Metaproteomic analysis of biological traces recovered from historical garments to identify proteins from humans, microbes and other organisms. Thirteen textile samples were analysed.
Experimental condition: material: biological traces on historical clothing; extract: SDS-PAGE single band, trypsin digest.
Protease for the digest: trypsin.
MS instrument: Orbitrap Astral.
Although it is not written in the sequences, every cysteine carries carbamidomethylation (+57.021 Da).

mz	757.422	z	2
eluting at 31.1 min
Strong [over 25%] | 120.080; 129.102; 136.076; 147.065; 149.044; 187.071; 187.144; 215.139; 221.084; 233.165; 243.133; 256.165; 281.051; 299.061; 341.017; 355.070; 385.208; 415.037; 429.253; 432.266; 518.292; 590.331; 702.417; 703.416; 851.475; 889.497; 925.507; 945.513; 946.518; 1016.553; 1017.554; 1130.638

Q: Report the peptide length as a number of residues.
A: Its length is 15 residues.

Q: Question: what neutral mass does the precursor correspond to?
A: 1512.829 Da, calculated as (m/z − 1.00728) × 2.

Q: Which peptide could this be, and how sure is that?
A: {"AALEIAGWLASGQVK": "high"}

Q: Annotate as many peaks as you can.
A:
* 385.208 = b4+
* 256.165 = b3+
* 925.507 = b9+
* 945.513 = y9+
* 129.102 = y1-H2O+
* 1016.553 = y10+
* 518.292 = y5+
* 702.417 = y7+

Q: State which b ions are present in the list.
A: b3, b4 and b9.

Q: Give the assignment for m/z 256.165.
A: Peak m/z 256.165 -> b3+: the first 3 residues (AAL), charge 1+.